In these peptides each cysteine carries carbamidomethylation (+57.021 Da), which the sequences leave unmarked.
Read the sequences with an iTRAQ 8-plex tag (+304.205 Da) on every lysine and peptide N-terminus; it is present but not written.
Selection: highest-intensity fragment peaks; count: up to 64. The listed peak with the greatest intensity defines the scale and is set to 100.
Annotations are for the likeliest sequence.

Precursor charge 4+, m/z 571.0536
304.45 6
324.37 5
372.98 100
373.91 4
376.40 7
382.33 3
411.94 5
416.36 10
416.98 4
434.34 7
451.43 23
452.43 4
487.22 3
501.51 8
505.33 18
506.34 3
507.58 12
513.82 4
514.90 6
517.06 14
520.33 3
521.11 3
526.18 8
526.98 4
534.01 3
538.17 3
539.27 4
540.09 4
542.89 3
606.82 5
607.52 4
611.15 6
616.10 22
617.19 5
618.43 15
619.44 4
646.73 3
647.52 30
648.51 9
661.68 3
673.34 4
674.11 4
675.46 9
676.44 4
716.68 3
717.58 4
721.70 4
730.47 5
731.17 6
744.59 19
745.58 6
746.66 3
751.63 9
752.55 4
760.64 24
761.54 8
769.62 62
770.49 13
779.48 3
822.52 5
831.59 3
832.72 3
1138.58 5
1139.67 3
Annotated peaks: {"y1 +K": 451.43, "y3 +PV": 647.52, "y4 +P": 744.59, "y4++": 372.98, "y5 +S": 831.59, "y5++": 416.36, "y9++": 616.10, "y11++ +ND": 730.47, "b1 +A": 376.40, "b2 +E": 505.33, "b3 +L": 618.43, "b4 +G": 675.46, "b5 +M[Oxidation]": 822.52, "b8 +NDS": 1138.58, "b12++": 769.62, "y1-NH3": 434.34, "b12-H2O++": 760.64, "y1 13C": 452.43, "b2 13C": 506.34, "b3 13C": 619.44, "y3 13C": 648.51, "b4 13C": 676.44, "y4 13C": 745.58, "b8 13C": 1139.67}
Proposed peptide: AELGM[Oxidation]NDSPSQSPPVK - 99%
Calculated mass: 2280.1881 Da
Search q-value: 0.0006
From protein: Propionate--CoA ligase (Acss2, A0A8I6GJ11)
Position in protein: 270-285
Precursor neutral mass: 2280.185 Da

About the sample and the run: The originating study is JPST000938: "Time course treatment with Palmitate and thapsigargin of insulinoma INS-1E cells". Species sampled: Rattus rattus. Experimental condition: material: INS-1E insulinoma cells; strain: INS-1E. Digestion was done with trypsin. Acquisition details: instrument LTQ Orbitrap Velos, fragmentation CID. Low-resolution MS/MS; allow 0.5 m/z on fragment masses.